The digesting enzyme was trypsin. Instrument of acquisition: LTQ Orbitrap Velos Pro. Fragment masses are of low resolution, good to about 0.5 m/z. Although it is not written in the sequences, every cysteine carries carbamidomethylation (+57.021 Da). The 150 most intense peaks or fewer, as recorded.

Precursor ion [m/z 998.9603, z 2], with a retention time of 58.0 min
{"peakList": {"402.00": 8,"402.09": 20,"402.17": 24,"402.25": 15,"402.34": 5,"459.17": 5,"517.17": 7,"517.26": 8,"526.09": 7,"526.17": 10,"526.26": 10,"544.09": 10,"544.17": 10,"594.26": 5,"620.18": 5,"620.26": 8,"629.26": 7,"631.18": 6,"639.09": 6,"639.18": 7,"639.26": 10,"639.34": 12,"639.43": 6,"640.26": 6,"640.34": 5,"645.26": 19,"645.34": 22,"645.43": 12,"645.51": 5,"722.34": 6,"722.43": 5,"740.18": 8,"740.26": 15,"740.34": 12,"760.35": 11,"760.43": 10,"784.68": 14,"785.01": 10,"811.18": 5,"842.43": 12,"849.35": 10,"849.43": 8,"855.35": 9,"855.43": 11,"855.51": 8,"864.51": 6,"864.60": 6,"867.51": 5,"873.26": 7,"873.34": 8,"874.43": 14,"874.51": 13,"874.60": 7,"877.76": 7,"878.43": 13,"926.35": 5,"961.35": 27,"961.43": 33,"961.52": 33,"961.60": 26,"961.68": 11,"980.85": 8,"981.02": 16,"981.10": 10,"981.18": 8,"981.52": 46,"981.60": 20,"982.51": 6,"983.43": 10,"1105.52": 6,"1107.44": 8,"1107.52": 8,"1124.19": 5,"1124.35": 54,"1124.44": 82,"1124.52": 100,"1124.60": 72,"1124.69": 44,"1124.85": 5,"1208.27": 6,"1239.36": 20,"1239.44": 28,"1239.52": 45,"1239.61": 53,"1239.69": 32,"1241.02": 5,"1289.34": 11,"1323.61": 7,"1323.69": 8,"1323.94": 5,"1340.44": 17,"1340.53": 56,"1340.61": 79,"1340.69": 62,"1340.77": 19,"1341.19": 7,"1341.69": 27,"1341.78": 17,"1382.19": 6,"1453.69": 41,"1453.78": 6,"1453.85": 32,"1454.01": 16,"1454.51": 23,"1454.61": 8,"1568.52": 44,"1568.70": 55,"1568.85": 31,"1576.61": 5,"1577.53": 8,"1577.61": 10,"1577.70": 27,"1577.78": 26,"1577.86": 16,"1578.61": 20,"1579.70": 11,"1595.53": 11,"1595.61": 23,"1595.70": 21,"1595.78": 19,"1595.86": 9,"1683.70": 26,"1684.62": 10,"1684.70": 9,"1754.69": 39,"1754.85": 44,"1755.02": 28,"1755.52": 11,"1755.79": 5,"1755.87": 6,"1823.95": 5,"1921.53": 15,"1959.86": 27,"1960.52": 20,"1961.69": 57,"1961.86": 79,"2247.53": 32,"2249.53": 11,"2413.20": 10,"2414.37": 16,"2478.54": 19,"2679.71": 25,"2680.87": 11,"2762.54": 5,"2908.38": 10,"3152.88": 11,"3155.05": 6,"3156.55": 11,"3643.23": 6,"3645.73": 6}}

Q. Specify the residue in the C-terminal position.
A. Arginine, i.e. R.

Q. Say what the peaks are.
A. 402.17 -> y4, 517.26 -> y5 +D, 645.34 -> y6 +K, 760.35 -> y7 +D, 874.43 -> y8 +N, 961.43 -> y9 +S, 1124.52 -> y10 +Y, 1239.61 -> y11 +D, 620.26 -> y11++, 1340.61 -> y12 +T, 1453.69 -> y13 +I, 1568.70 -> y14 +D, 785.01 -> y14++, 1683.70 -> y15 +D, 842.43 -> y15++, 1754.85 -> y16 +A, 877.76 -> y16++, 544.17 -> b5, 873.34 -> b8 +ITD, 1595.61 -> b14, 1107.52 -> y10-NH3, 1323.69 -> y12-NH3, 526.17 -> b5-H2O, 639.34 -> b6-H2O, 740.26 -> b7-H2O, 855.43 -> b8-H2O, 1105.52 -> b10-H2O, 1577.70 -> b14-H2O, 629.26 -> a6, 1684.62 -> y15 isotope

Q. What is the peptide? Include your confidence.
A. EIADDITDYSNDKDGVAR
Match confidence: 99%

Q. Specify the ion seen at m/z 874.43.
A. m/z 874.43 is assigned as y8, that is, the last 8 residues (NDKDGVAR), charge 1+.